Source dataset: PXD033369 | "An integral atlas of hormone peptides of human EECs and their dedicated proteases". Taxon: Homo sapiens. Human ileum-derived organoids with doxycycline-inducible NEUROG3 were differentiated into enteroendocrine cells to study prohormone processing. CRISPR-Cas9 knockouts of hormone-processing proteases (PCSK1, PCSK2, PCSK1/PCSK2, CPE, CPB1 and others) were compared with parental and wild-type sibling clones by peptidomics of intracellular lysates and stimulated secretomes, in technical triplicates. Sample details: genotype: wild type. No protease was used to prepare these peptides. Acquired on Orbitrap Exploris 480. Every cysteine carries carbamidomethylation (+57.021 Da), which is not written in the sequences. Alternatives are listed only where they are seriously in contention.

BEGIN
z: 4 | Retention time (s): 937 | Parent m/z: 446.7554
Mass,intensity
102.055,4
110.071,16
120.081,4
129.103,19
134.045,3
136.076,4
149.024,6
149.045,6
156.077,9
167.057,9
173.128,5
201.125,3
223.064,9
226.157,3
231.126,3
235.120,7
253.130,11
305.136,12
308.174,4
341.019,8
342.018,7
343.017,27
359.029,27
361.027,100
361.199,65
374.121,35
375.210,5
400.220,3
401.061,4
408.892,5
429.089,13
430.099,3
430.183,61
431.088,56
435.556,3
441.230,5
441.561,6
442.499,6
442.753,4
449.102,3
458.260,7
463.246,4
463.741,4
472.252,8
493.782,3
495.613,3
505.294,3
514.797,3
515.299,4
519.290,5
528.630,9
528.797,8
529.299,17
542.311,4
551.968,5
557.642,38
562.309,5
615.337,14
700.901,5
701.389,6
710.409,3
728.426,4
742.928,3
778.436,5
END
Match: LSTRNENKLLPKHPH
Match confidence: very strong
Formula: C78H130N26O22 | Monoisotopic mass: 1782.9853 Da | Cleavages seen: 7 of 14 | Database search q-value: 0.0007 | Source protein: Desmoglein-2 (DSG2, Q14126) | Protein positions: 29-43 | Organism: Homo sapiens | Precursor neutral mass: 1782.992 Da
Peak annotations: 102.055 = imm E | 110.071 = imm H | 156.077 = y1 | 173.128 = a2 | 201.125 = b2 | 235.120 = y2-H2O | 253.130 = y2 | 308.174 = y5 2+ | 442.499 = precursor-NH3 4+ | 442.753 = precursor-NH3 4+ iso1 | 463.246 = b8-H2O 2+ | 463.741 = b8-NH3 2+ | 472.252 = b8 2+ | 528.630 = y13 3+ | 528.797 = b9 2+ | 557.642 = y14 3+ | 615.337 = y5 | 728.426 = y6